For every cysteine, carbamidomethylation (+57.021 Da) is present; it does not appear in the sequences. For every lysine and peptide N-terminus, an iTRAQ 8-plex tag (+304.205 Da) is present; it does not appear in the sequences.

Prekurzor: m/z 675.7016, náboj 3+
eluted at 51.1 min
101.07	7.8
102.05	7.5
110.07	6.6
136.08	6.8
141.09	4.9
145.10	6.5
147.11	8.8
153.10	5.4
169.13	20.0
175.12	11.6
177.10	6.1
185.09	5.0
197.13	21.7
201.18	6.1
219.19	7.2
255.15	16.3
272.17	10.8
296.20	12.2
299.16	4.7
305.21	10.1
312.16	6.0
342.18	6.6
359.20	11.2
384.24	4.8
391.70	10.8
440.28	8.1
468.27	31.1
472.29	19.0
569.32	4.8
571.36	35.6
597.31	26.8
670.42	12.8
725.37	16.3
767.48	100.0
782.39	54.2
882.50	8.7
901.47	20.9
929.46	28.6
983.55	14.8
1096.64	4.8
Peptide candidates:
#1 YEQGFITDPVVLSPR, probability 0.99
Precursor mass error: -2.8 ppm; Cleavages seen: 14 of 14; Organism: Capra hircus; Order taken from the database: none
Ion assignments: y1 (175.12), y2 (272.17), y3 (359.20), y4 (472.29), y5 (571.36), y6 (670.42), y7 (767.48), y7++ (384.24), y8 (882.50), y9 (983.55), y10 (1096.64), b1 (468.27), b2 (597.31), b3 (725.37), b4 (782.39), b5 (929.46), y2-NH3 (255.15), y3-NH3 (342.18), a1 (440.28), a2 (569.32), a5 (901.47), PV-CO internal (169.13), SP internal (185.09), PV internal (197.13), PVV internal (296.20), DPV internal (312.16), Q immonium (101.07), E immonium (102.05), Y immonium (136.08), whole tag (305.21)

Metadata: The sample comes from Capra hircus. Sample details: strain: Anhui white goat; material: ovary; itraq mix: prepubertal and pubertal ovaries. The protease here was trypsin. Instrument for these spectra: Q Exactive HF.